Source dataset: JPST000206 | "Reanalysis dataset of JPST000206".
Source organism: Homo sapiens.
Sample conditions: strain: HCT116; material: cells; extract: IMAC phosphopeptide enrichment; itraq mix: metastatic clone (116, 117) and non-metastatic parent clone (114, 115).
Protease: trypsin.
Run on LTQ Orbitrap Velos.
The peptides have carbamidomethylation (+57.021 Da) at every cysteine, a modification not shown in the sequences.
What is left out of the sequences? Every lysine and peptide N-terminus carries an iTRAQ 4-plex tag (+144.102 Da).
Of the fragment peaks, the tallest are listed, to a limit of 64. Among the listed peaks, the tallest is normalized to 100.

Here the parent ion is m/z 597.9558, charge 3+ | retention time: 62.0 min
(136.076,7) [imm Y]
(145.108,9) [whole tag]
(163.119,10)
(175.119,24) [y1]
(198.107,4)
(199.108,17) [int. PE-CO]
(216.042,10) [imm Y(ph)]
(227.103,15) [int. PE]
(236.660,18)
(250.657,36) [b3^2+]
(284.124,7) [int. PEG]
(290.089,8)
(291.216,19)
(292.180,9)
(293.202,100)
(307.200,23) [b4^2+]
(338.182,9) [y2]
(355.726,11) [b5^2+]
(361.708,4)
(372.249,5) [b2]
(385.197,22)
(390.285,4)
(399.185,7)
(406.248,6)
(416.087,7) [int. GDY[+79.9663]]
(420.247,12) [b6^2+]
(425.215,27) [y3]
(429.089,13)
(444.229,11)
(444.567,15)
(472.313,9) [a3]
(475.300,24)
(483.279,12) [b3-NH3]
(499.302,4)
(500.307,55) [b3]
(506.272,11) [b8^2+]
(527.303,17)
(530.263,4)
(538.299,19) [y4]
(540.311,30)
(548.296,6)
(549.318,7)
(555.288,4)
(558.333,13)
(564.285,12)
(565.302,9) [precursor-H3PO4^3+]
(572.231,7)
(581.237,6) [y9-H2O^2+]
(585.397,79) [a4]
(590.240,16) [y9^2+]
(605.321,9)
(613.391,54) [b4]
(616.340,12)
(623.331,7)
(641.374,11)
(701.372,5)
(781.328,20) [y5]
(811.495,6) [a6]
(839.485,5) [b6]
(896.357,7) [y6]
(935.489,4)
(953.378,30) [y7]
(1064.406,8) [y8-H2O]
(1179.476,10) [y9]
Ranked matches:
- RAQIPEGDY[+79.9663]LSYR (99%)
Mods: phosphorylation on Y9 | Formula: C73[13C]3H119N21[15N]O26P | Precursor error: -1.0 ppm | Matched intensity: 57% | Cleavages seen: 11 of 12 | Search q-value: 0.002 | From protein: Erbin (ERBIN, Q96RT1) | Protein positions: 1096-1108 | Taxon: Homo sapiens | Precursor neutral mass: 1790.846 Da | Order not fixed by the main ion series: R1-A2